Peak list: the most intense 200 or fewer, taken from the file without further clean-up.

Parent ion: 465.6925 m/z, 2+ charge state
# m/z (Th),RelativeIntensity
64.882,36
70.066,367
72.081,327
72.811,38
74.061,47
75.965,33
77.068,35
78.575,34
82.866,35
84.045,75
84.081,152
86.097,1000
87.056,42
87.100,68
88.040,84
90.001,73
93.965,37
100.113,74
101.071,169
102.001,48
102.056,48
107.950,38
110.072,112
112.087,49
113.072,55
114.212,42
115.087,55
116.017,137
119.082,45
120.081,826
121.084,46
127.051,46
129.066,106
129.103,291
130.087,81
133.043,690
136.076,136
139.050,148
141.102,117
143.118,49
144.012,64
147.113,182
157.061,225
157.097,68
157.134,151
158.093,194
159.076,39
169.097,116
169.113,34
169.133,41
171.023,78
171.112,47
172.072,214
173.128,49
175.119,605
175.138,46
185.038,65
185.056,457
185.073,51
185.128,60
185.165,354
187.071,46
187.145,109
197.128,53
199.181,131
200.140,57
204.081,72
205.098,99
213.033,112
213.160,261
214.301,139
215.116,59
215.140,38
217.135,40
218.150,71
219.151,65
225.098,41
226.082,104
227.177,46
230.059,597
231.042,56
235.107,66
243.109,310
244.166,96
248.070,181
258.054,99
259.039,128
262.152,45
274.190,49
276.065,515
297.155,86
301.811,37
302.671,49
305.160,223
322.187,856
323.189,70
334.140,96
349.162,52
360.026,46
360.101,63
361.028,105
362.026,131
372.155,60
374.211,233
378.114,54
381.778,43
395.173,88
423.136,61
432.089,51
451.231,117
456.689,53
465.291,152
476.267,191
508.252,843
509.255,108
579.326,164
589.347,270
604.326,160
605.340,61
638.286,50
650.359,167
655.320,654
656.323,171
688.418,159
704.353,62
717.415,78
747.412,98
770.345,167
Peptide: C[Carbamidomethyl]DFGEFR
Confidence: very strong, 99%
PTMs: carbamidomethylation on C1; Error: +0.3 ppm; Share of listed intensity explained: 36%; Measured neutral mass: 929.370 Da; Residues whose order the peaks leave open: none
Annotation: 84.045 Imm-E-H2O, 88.040 Imm-D, 102.056 Imm-E, 112.087 Imm-R-NH3, 120.081 Imm-F, 121.084 Imm-F 13C, 133.043 a1, 158.093 y1-NH3, 175.119 y1, 248.070 a2, 258.054 b2-H2O, 276.065 b2, 305.160 y2-NH3, 322.187 y2, 323.189 y2 13C, 334.140 FGE internal, 423.136 b3, 451.231 y3, 456.689 precursor-H2O²⁺, 508.252 y4, 509.255 y4 13C, 655.320 y5, 656.323 y5 13C, 770.345 y6
Likely co-fragmented peptide: NGAVIMAVR (2+, m/z 465.76): 172.072 b2, 243.109 b3, 274.190 y2, 476.267 y4, 589.347 y5, 688.418 y6

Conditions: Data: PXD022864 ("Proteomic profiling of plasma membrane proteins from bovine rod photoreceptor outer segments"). Species in the dataset: Bos taurus and Mus musculus. Experimental condition: material: retina serial section; section number: 5. The peptides result from digestion with trypsin. Instrument = Q Exactive HF; fragmentation = HCD.